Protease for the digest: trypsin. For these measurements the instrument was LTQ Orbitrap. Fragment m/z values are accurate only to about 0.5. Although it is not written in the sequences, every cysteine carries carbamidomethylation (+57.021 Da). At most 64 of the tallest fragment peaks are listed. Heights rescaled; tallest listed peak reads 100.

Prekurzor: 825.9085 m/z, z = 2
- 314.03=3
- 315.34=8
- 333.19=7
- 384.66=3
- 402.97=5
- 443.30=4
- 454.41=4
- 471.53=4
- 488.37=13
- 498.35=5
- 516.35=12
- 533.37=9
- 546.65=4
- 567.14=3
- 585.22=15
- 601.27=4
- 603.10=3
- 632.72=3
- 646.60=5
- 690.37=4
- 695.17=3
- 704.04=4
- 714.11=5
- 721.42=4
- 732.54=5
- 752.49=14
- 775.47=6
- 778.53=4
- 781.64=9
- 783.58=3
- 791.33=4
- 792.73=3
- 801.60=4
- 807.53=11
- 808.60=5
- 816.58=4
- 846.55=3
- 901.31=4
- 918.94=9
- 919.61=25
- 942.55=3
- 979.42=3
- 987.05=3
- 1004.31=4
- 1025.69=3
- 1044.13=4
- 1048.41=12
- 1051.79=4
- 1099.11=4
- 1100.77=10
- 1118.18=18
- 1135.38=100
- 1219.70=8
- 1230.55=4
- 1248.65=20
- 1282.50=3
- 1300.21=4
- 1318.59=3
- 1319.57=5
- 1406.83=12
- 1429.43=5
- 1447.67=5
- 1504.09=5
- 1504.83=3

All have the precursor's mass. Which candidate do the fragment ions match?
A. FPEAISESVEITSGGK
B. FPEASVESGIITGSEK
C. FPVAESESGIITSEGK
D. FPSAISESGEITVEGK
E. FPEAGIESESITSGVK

The answer is D.

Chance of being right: 0.99
Annotation: 333.19: y3 | 533.37: y5 | 646.60: y6 | 775.47: y7 | 919.61: y9 | 1048.41: y10 | 1135.38: y11 | 1248.65: y12 | 1319.57: y13 | 1406.83: y14 | 704.04: y14^2 | 752.49: y15^2 | 516.35: b5 | 732.54: b7 | 1219.70: b12 | 1318.59: b13 | 1447.67: b14 | 1504.83: b15 | 1230.55: y12-H2O | 498.35: b5-H2O | 585.22: b6-H2O | 1100.77: b11-H2O | 488.37: a5